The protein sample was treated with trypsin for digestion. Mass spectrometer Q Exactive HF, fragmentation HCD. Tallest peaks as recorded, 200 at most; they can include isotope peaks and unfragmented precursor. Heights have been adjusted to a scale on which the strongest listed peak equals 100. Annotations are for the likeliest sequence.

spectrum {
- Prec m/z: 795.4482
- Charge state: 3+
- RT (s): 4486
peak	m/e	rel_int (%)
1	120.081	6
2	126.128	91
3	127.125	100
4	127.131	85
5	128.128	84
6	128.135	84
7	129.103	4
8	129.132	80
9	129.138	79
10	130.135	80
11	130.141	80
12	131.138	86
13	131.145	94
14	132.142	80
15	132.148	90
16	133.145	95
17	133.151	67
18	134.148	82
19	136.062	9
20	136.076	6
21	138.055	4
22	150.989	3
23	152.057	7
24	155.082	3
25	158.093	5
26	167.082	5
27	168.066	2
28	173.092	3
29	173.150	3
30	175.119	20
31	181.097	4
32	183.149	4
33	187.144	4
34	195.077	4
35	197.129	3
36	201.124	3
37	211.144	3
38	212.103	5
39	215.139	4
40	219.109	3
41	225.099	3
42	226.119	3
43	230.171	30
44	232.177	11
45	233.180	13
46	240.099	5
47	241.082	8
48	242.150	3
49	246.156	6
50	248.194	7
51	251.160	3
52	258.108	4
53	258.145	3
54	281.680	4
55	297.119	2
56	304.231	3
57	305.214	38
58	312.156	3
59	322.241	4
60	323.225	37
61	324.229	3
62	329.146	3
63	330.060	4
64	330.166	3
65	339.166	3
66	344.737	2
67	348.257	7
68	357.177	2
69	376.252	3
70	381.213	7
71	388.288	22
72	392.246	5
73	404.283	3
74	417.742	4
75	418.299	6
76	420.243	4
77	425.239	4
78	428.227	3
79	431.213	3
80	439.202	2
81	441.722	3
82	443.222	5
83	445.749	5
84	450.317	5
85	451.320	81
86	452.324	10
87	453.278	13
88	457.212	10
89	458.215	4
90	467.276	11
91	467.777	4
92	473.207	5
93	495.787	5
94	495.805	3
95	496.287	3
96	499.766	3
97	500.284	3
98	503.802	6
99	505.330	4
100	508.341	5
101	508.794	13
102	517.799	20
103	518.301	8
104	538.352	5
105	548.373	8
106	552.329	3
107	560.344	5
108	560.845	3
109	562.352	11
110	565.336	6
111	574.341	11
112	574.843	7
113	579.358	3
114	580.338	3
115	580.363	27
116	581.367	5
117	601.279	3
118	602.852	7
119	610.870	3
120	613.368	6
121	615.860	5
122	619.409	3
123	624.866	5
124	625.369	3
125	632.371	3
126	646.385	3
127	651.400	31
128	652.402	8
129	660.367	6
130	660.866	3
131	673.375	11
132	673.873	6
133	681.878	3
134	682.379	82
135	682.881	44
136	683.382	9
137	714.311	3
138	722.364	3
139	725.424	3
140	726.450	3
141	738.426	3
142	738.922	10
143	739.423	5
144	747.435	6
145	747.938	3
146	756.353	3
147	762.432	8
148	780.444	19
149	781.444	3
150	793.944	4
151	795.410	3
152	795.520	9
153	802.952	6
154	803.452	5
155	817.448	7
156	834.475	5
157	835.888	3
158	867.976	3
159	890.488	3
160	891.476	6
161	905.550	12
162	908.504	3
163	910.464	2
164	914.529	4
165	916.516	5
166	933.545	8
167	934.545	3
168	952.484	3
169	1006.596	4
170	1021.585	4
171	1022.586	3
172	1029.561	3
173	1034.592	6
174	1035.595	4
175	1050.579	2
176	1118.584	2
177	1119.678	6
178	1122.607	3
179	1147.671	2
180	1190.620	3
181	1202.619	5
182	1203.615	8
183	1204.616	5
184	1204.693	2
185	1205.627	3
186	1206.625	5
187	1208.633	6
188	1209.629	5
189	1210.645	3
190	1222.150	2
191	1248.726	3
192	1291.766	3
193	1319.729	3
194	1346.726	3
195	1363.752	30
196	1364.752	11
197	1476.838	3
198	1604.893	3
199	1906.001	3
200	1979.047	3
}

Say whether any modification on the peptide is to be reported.
The answer is yes: a TMTpro tag on the N-terminus and a TMTpro tag on K16.

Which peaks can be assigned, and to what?
m/z 126.13: reporter
m/z 127.13: reporter
m/z 127.13: reporter
m/z 128.13: reporter
m/z 128.14: reporter
m/z 129.13: reporter
m/z 129.14: reporter
m/z 130.14: reporter
m/z 130.14: reporter
m/z 131.14: reporter
m/z 131.15: reporter
m/z 132.14: reporter
m/z 132.15: reporter
m/z 133.15: reporter
m/z 133.15: reporter
m/z 134.15: reporter
m/z 187.14: TL-CO internal
m/z 197.13: TL-H2O internal
m/z 201.12: VT internal
m/z 215.14: TL internal
m/z 240.10: QE-H2O internal
m/z 242.15: LQ internal
m/z 258.11: QE internal
m/z 258.15: GVT internal
m/z 281.68: y2-H2O 2+
m/z 305.21: whole tag
m/z 312.16: LTD-H2O internal
m/z 329.15: QEA internal
m/z 330.17: LTD internal
m/z 357.18: DLQ internal
m/z 417.74: b5 2+
m/z 431.21: TLTD internal
m/z 445.75: y5-H2O 2+
m/z 451.32: y1
m/z 452.32: y1 isotope
m/z 467.28: b6 2+
m/z 467.78: b6 2+ isotope
m/z 508.79: b7-H2O 2+
m/z 517.80: b7 2+
m/z 518.30: b7 2+ isotope
m/z 562.35: y2-H2O
m/z 565.34: b8-H2O 2+
m/z 574.34: b8 2+
m/z 574.84: b8 2+ isotope
m/z 580.36: y2
m/z 581.37: y2 isotope
m/z 615.86: b9-H2O 2+
m/z 624.87: b9 2+
m/z 625.37: b9 2+ isotope
m/z 632.37: b3-NH3
m/z 651.40: y3
m/z 652.40: y3 isotope
m/z 673.38: b10-H2O 2+
m/z 673.87: b10-H2O 2+ isotope
m/z 682.38: b10 2+
m/z 682.88: b10 2+ isotope
m/z 683.38: b10 2+ 2nd isotope
m/z 738.92: b11 2+
m/z 739.42: b11 2+ isotope
m/z 762.43: y4-H2O
m/z 780.44: y4
m/z 781.44: y4 isotope
m/z 802.95: b12 2+
m/z 803.45: b12 2+ isotope
m/z 817.45: b5-NH3
m/z 834.48: b5
m/z 890.49: y5-H2O
m/z 891.48: y5-NH3
m/z 905.55: a6
m/z 908.50: y5
m/z 916.52: b6-NH3
m/z 933.55: b6
m/z 934.55: b6 isotope
m/z 1006.60: a7
m/z 1021.59: y6
m/z 1022.59: y6 isotope
m/z 1034.59: b7
m/z 1035.60: b7 isotope
m/z 1119.68: a8
m/z 1147.67: b8
m/z 1248.73: b9
m/z 1346.73: b10-NH3
m/z 1363.75: b10
m/z 1364.75: b10 isotope
m/z 1476.84: b11
m/z 1604.89: b12
m/z 1906.00: y15-H2O

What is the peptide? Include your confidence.
- [+304.2071]-RSTQGVTLTDLQEAEK[+304.2071] - 99%

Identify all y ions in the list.
y1, y2, y3, y4, y5 and y6.